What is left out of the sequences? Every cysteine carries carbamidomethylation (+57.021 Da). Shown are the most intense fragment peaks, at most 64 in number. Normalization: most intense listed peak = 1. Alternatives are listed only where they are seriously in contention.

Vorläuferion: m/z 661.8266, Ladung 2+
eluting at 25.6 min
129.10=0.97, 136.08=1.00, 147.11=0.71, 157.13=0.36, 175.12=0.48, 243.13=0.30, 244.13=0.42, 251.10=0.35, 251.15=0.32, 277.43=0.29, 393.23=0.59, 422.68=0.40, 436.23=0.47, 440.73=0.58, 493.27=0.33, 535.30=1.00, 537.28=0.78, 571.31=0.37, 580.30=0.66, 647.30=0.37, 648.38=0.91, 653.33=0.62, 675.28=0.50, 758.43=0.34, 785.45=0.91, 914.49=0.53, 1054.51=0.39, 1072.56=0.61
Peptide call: YSSAEHLVFNR, 0.99
Elemental formula: C59H87N17O18
Calculated mass: 1321.6415 Da
Precursor error: -2.2 ppm
Backbone bonds with an ion: 9 of 10
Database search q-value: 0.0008
Observed mass: 1321.639 Da
What each peak is: 175.12 = y1, 436.23 = y3, 535.30 = y4, 648.38 = y5, 785.45 = y6, 393.23 = y6++, 914.49 = y7, 493.27 = y8++, 1072.56 = y9, 580.30 = y10++, 251.10 = b2, 675.28 = b6, 571.31 = y10-H2O++, 251.15 = int(HL), 136.08 = imm Y

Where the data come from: Digestion: trypsin. The mass spectrometer used was LTQ Orbitrap Elite, with HCD as the fragmentation method.